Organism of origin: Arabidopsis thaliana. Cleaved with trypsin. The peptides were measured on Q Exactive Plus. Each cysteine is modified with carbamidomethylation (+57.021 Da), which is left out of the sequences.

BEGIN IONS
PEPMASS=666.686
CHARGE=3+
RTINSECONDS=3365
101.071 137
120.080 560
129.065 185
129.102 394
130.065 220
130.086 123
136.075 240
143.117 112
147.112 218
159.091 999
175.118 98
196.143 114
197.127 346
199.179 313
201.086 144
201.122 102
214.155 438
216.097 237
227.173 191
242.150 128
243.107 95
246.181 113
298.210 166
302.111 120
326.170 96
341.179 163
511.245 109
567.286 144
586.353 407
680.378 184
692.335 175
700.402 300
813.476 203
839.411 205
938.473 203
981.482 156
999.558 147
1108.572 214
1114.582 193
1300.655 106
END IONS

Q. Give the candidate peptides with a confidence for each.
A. QITNAGLWDWLNPDKVK (confident, 99%)

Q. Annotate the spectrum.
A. 101.071 (a1), 129.065 (internal-AG), 129.102 (y1-H2O), 130.086 (y1-NH3), 147.112 (y1), 159.091 (imm W), 214.155 (a2), 216.097 (internal-TN), 242.150 (b2), 243.107 (internal-NAG), 246.181 (y2), 302.111 (internal-WD), 326.170 (b3-NH3), 341.179 (internal-PDK), 511.245 (b5-NH3), 567.286 (b6-H2O), 586.353 (y5), 680.378 (b7-H2O), 700.402 (y6), 813.476 (y7), 981.482 (b9-H2O), 999.558 (y8), 1114.582 (y9), 1300.655 (y10)

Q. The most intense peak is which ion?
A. Peak m/z 159.091 -> imm W: the immonium ion of tryptophan.